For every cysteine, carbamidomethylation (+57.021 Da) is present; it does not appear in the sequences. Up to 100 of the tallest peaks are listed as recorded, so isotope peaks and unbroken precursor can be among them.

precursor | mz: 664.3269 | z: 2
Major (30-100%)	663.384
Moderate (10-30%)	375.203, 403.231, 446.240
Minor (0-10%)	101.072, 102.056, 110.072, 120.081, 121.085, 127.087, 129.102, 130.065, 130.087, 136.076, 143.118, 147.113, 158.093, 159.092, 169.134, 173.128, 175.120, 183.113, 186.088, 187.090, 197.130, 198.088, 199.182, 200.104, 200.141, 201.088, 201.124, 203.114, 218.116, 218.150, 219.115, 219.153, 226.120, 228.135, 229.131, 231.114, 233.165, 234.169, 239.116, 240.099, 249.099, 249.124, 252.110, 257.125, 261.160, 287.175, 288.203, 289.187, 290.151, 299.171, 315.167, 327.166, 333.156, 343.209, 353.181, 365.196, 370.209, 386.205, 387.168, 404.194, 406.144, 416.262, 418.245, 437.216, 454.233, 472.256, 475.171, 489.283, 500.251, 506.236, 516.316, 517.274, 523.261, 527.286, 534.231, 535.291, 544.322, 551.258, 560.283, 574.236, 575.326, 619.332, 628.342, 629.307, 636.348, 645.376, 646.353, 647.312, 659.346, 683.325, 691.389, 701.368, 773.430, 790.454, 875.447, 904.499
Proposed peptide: EFM(+15.99)NVFQQLR
Estimated probability: 0.90
Other candidates: n/a
Mods: oxidation on M3 | Formula: C59H90N16O17S | Calculated mass: 1326.6391 Da | Mass error: +0.1 ppm | Intensity explained: 7% | Bonds covered: 7 of 9 | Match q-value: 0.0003 | Neutral mass: 1326.639 Da
Annotation:
101.072	Imm-Q
102.056	a1
120.081	Imm-F
121.085	Imm-F M+1
158.093	y1-NH3
175.120	y1
249.124	a2
288.203	y2
406.144	b3-H2O
416.262	y3
544.322	y4
691.389	y5
773.430	y6-NH3
790.454	y6
904.499	y7

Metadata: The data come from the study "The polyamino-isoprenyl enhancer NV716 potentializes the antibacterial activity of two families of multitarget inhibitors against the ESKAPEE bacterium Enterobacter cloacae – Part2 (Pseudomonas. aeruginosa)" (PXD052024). Biological source: Pseudomonas aeruginosa BWHPSA046. Sample conditions: strain: PAO1; material: total cell lysate; extract: streptavidin enrichment of desthiobiotin-clicked proteins. Proteolysis was carried out with trypsin. Data were collected on Q Exactive Plus. Note that fragments of known charge are reported as if singly charged.